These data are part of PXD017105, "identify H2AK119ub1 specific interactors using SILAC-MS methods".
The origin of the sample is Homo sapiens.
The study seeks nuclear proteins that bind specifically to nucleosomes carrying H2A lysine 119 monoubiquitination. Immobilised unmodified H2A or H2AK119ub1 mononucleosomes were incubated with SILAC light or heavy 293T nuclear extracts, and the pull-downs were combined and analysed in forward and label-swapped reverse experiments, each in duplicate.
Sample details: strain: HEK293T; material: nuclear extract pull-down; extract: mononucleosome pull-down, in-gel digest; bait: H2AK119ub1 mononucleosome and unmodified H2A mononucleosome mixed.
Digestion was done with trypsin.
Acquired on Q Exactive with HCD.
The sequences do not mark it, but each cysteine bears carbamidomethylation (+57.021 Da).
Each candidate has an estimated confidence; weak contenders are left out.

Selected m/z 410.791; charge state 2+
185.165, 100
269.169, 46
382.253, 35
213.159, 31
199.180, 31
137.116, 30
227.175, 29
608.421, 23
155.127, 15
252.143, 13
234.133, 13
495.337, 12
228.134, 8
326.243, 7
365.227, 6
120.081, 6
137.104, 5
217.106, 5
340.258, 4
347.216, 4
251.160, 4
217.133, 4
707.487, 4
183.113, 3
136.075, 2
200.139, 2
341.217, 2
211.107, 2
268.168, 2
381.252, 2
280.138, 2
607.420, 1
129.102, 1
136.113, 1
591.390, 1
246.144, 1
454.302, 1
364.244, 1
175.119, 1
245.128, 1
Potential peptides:
  LVLILNK(+8) (prob. 0.99)
Mods: a heavy SILAC label on K7
Precursor neutral mass: 819.567 Da
Assignments:
185.165: a2
269.169: y2
382.253: y3
213.159: b2
199.180: int. LI-CO
137.116: y1-H2O
227.175: int. LI
608.421: y5
155.127: y1
252.143: y2-NH3
495.337: y4
228.134: int. LN
326.243: b3
365.227: y3-NH3
340.258: int. LIL
251.160: y2-H2O
707.487: y6
200.139: int. LN-CO
341.217: int. ILN
591.390: y5-NH3
454.302: int. LILN
364.244: y3-H2O